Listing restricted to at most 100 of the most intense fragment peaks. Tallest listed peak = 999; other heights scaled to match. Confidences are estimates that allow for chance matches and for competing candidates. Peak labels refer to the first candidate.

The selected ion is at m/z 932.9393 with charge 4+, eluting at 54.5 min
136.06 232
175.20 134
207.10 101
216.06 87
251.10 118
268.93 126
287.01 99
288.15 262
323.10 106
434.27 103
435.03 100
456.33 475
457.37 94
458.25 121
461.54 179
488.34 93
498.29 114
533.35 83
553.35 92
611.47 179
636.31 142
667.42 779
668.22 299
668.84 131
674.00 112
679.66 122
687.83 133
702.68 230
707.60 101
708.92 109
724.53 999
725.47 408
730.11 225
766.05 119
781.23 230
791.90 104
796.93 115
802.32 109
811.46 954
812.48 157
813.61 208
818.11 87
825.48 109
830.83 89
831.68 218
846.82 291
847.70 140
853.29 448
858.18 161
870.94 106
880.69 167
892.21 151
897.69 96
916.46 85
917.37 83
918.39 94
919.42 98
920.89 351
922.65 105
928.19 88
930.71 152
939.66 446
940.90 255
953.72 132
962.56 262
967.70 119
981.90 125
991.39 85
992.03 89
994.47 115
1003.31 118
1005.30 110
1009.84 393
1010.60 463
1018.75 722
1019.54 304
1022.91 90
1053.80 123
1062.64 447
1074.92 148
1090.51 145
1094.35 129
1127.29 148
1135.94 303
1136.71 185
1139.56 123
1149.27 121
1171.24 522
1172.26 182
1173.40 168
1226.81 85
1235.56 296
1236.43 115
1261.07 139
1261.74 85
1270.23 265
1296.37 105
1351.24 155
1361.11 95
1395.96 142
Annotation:
175.20: y1 +R
288.15: y2 +L
456.33: y4 +PA
667.42: y6 +PN
724.53: y7 +G
811.46: y8 +S
939.66: y9 +Q
1010.60: y10 +A
994.47: b8
611.47: b10 2+ +QV
1018.75: b17 2+
1135.94: b19 2+ +SM[+15.9949]
1171.24: b20 2+ +A
553.35: y5-NH3
1351.24: b23-H2O 2+
136.06: imm. Y
457.37: y4 13C
725.47: y7 13C
812.48: y8 13C
Candidates, best first: {"FDRVYGQQQVM[+15.9949]AHQMSISM[+15.9949]AQSYAQSGPNPALR": "likely", "FDRVYGQQQVMAHQM[+15.9949]SISM[+15.9949]AQSYAQSGPNPALR": "unlikely"}
The doubt is over which residue is modified.
Observed mass: 3727.728 Da

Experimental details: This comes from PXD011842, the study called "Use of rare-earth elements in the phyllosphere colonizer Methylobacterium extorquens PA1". organism=Methylorubrum extorquens PA1. Sample details: strain: PA1; material: bacterial cells; setting: in planta (Arabidopsis thaliana phyllosphere). The proteins were cleaved with trypsin. MS/MS on Orbitrap Fusion, fragmentation by HCD. Fragment tolerance: 0.5 m/z.